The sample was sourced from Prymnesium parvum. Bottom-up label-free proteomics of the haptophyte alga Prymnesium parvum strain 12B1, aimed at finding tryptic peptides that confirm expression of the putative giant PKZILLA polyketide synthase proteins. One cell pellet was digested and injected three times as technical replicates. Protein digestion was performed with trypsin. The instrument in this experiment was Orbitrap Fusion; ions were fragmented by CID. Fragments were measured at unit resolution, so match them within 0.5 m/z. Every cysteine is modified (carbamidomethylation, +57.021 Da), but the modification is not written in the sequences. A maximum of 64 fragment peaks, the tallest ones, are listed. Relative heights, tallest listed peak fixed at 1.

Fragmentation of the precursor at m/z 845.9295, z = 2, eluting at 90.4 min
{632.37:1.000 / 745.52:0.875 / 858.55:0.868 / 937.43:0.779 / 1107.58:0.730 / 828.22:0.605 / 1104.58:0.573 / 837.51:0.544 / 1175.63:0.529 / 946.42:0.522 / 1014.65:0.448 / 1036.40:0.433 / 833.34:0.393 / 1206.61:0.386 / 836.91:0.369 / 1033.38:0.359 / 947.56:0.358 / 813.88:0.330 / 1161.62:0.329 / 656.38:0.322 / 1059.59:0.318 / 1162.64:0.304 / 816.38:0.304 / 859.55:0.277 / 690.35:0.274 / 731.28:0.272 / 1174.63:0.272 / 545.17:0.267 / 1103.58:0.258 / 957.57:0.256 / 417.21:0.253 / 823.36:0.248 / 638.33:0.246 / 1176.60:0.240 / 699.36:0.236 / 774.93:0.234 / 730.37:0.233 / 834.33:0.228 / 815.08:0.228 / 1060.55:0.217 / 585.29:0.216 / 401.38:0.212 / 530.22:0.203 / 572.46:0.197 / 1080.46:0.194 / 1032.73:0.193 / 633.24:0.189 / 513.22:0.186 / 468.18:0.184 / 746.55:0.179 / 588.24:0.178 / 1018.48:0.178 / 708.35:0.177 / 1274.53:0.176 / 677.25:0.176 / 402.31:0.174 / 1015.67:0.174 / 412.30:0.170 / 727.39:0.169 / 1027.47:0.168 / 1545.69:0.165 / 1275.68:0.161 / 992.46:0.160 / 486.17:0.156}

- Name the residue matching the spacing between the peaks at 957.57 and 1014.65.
  The spacing of 57.08 matches glycine (G), whose residue mass is 57.02.

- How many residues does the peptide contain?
  15 residues in total.

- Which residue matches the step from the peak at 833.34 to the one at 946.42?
  It works out to 113.08, which fits leucine or isoleucine (L/I) (residue mass 113.08).

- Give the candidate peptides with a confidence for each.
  {"AACNIM[Oxidation]GVILSQELR": "very strong"}

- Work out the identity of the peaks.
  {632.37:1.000 y5 / 745.52:0.875 y6 / 858.55:0.868 y7 / 937.43:0.779 ? / 1107.58:0.730 ? / 828.22:0.605 ? / 1104.58:0.573 ? / 837.51:0.544 ? / 1175.63:0.529 ? / 946.42:0.522 b9 / 1014.65:0.448 y9 / 1036.40:0.433 ? / 833.34:0.393 b8 / 1206.61:0.386 ? / 836.91:0.369 prec-H2O^2+ / 1033.38:0.359 ? / 947.56:0.358 b9 isotope / 813.88:0.330 ? / 1161.62:0.329 y10 / 656.38:0.322 ? / 1059.59:0.318 b10 / 1162.64:0.304 y10 isotope / 816.38:0.304 b8-NH3 / 859.55:0.277 y7 isotope / 690.35:0.274 ? / 731.28:0.272 ? / 1174.63:0.272 ? / 545.17:0.267 ? / 1103.58:0.258 ? / 957.57:0.256 y8 / 417.21:0.253 b4 or y3 / 823.36:0.248 ? / 638.33:0.246 ? / 1176.60:0.240 ? / 699.36:0.236 ? / 774.93:0.234 y13^2+ / 730.37:0.233 ? / 834.33:0.228 b8 isotope / 815.08:0.228 ? / 1060.55:0.217 b10 isotope / 585.29:0.216 ? / 401.38:0.212 ? / 530.22:0.203 b5 / 572.46:0.197 y10-H2O^2+ / 1080.46:0.194 ? / 1032.73:0.193 ? / 633.24:0.189 y5 isotope / 513.22:0.186 b5-NH3 / 468.18:0.184 ? / 746.55:0.179 y6 isotope / 588.24:0.178 ? / 1018.48:0.178 ? / 708.35:0.177 ? / 1274.53:0.176 b12 / 677.25:0.176 b6 / 402.31:0.174 ? / 1015.67:0.174 y9 isotope / 412.30:0.170 ? / 727.39:0.169 y6-H2O / 1027.47:0.168 ? / 1545.69:0.165 ? / 1275.68:0.161 b12 isotope / 992.46:0.160 ? / 486.17:0.156 ?}

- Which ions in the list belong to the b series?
  b5, b6, b8, b9, b10 and b12.